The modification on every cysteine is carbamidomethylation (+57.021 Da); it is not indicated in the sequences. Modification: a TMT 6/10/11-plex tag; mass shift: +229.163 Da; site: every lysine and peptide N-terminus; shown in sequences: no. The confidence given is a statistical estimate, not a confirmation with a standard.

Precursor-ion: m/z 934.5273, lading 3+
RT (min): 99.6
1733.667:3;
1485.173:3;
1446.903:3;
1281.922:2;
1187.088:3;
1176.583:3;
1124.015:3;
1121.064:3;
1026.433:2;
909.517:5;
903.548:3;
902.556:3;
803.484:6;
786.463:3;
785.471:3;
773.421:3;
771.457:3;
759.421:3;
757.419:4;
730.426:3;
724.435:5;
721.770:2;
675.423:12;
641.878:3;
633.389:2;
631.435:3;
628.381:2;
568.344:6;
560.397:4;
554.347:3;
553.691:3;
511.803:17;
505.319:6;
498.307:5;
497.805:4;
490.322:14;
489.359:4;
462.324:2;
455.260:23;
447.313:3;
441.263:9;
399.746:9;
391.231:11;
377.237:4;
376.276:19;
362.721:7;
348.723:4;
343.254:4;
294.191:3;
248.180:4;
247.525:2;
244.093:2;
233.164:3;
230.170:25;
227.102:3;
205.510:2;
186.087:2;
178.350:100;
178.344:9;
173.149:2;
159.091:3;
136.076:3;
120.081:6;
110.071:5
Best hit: FLPHGQLLFLNDQFVQGLEK
P(correct): 0.99
Modifications: only the fixed ones; Chemical formula: C127[13C]8H207N29[15N]2O33; Monoisotopic mass: 2800.5682 Da; Precursor mass error: -2.9 ppm; Explained intensity: 43%; Observed mass: 2800.560 Da; Stretches of unproven order: P3-H4, L10-F14, G17-L18
Peak identities: immonium H 110.071, immonium F 120.081, tag ion 230.170, b(4)^2+ 362.721, y(1) 376.276, b(1) 377.237, b(5)^2+ 391.231, b(6)^2+ 455.260, a(2) 462.324, b(2) 490.322, y(2) 505.319, b(7)^2+ 511.803, b(8)^2+ 568.344, b(9)^2+ 641.878, y(4) 675.423, b(4) 724.435, y(5)-18 785.471, y(5)-17 786.463, y(5) 803.484, y(6) 902.556, b(6) 909.517

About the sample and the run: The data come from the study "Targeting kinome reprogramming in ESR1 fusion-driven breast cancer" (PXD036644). Species in the dataset: Homo sapiens and Mus musculus. The peptides come from proteins digested with trypsin. MS/MS on LTQ Orbitrap, fragmentation by HCD.